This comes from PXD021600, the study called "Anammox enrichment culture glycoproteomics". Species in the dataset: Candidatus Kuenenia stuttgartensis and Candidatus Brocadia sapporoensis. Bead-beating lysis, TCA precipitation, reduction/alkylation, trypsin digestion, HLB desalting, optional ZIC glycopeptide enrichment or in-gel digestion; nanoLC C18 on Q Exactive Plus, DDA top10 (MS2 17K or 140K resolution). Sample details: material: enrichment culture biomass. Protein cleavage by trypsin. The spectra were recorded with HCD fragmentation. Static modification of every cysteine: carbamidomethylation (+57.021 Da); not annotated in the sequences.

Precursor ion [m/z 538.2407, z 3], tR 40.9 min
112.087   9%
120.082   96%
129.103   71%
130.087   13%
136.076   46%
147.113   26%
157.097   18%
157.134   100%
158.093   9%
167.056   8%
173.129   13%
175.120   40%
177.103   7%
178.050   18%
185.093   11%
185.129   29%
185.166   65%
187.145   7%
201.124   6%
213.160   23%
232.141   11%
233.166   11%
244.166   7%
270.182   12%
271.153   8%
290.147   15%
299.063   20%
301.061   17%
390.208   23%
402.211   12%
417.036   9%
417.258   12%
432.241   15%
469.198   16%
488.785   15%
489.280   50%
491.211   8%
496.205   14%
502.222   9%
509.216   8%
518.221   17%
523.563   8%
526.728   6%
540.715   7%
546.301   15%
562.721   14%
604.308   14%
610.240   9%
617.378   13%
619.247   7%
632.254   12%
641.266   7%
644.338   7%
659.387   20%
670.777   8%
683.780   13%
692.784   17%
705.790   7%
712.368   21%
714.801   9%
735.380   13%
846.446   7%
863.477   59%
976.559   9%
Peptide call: ALFSDAQTHDVGTGR, carrying a calcium ion in place of two protons (+37.947 Da) at an undetermined site
Match confidence: 0.90
Assigned peaks: a(2) (157.134), Imm-F (120.082), y(5) (489.280), y(1) (175.120), b(2) (185.129), y(4) (390.208), y(6) (604.308), b(9)-H2O++ (496.205), b(10)++ (562.721), b(12)-NH3++ (632.254), y(2) (232.141), Imm-R-NH3 (112.087), y(1)-NH3 (158.093), y(13)++ (714.801), y(13)-H2O++ (705.790), y(12)++ (641.266)